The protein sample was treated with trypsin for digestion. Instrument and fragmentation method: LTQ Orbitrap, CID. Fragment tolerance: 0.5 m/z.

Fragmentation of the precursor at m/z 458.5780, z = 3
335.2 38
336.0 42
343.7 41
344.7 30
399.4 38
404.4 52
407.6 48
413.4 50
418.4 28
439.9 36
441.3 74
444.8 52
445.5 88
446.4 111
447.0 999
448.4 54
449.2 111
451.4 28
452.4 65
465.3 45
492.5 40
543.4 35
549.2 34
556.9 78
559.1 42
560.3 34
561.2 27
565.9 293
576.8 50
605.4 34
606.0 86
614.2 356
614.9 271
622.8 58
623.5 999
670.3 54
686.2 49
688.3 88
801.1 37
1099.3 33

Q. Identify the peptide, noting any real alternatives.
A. KDFSAHQDKGLK (prob. 0.99)

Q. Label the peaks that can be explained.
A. 445.5 (y4) | 688.3 (y6) | 413.4 (y7 2+) | 449.2 (y8 2+) | 492.5 (y9 2+) | 565.9 (y10 2+) | 623.5 (y11 2+) | 549.2 (b5) | 686.2 (b6) | 343.7 (b6 2+) | 407.6 (b7 2+) | 465.3 (b8 2+) | 614.2 (b11 2+)